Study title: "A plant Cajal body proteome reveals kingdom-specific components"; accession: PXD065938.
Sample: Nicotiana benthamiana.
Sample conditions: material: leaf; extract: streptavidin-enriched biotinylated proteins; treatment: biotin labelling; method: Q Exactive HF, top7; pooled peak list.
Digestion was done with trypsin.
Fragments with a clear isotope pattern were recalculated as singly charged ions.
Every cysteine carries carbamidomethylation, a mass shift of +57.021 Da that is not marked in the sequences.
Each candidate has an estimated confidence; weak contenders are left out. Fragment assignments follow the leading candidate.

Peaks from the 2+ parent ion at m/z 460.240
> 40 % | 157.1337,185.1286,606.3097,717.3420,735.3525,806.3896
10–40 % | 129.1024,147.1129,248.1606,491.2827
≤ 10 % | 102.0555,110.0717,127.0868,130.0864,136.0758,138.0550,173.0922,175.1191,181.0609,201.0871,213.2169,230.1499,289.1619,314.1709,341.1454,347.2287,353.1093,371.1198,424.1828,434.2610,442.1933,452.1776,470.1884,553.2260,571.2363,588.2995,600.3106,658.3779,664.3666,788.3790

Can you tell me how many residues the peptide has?
Residues: 9.

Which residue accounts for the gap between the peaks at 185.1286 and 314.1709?
A gap of 129.0423 fits glutamate (E), residue mass 129.0426.

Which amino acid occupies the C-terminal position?
It is lysine (K).

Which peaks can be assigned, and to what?
102.06 is imm. E, 129.10 is y1-H2O, 130.09 is y1-NH3, 147.11 is y1, 157.13 is a2, 173.09 is int. AE-CO, 185.13 is b2, 201.09 is int. AE, 230.15 is y2-H2O, 248.16 is y2, 314.17 is b3, 347.23 is y3, 434.26 is y4, 491.28 is y5, 588.30 is y6-H2O, 606.31 is y6, 717.34 is y7-H2O, 735.35 is y7, 788.38 is y8-H2O, 806.39 is y8

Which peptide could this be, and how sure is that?
1) LAEN[Deamidated]GSVTK	0.99

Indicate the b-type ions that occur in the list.
b2 and b3.